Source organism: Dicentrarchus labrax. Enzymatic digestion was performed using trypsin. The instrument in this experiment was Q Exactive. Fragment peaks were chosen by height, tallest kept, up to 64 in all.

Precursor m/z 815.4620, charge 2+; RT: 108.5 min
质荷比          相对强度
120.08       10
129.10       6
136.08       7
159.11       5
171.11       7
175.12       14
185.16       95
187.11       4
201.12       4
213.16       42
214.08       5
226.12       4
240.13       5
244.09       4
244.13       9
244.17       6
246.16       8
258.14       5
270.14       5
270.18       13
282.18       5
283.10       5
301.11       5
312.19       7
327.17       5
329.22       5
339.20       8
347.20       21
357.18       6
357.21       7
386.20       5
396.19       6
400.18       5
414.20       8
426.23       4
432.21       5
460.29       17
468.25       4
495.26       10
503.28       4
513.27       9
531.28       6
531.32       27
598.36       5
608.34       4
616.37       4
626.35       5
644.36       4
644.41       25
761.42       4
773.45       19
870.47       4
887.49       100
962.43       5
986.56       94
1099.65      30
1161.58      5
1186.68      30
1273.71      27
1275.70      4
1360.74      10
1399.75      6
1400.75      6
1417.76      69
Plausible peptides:
  VIGSSSLVNELALTAR (prob. 0.99)
PTMs: none; Calculated mass: 1628.9097 Da; Intensity explained: 83%; Bond coverage: 14 of 15; Neutral mass: 1628.909 Da; Order not shown by the fragments: V1-I2
Peak labels: internal IG (171.11) | y1 (175.12) | a2 (185.16) | internal SL (201.12) | b2 (213.16) | internal IGS-H2O (240.13) | internal NE (244.09) | y2 (246.16) | internal IGS (258.14) | b3 (270.18) | a4 (329.22) | b4-H2O (339.20) | y3 (347.20) | internal NEL (357.18) | b4 (357.21) | b5-H2O (426.23) | y4 (460.29) | a6 (503.28) | b6-H2O (513.27) | b6 (531.28) | y5 (531.32) | a7 (616.37) | b7-H2O (626.35) | b7 (644.36) | y6 (644.41) | y7 (773.45) | y8-NH3 (870.47) | y8 (887.49) | y9 (986.56) | y10 (1099.65) | y11 (1186.68) | y12 (1273.71) | y13 (1360.74) | y14-H2O (1399.75) | y14-H2O iso1 (1400.75) | y14 (1417.76)